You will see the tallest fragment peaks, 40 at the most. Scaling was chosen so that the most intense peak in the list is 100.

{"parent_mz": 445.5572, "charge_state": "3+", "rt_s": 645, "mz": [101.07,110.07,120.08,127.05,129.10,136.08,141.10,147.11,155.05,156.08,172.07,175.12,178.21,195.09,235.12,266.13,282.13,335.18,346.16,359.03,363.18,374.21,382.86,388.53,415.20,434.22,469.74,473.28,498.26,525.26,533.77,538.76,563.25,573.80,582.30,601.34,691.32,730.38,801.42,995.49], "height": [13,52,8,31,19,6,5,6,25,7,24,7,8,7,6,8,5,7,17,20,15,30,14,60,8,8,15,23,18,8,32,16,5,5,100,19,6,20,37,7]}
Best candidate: GNPAGHAEQVQAR
Estimated probability: 99%
Chemical formula: C54H87N21O19; Monoisotopic mass: 1333.6487 Da; Precursor error: +0.8 ppm; Explained intensity: 73%; Observed mass: 1333.650 Da; Residues whose order the peaks leave open: G1-N2, Q11-A12
Interpreted peaks:
- imm(Q), 101.07
- imm(H), 110.07
- b2-NH3, 155.05
- b2, 172.07
- y1, 175.12
- internal GH, 195.09
- internal AGH, 266.13
- internal PAGH, 363.18
- y3, 374.21
- y11^3, 388.53
- internal PAGHA, 434.22
- y8^2, 469.74
- y4, 473.28
- y9^2, 498.26
- y10-NH3^2, 525.26
- y10^2, 533.77
- internal PAGHAE, 563.25
- y11^2, 582.30
- y5, 601.34
- y6, 730.38
- y7, 801.42
- y9, 995.49

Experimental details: Sample conditions: run type: standard; material: synthetic tryptic peptide pool. Tandem mass spectra were obtained on Orbitrap Fusion ETD by means of HCD fragmentation. The peptides are synthetic standards.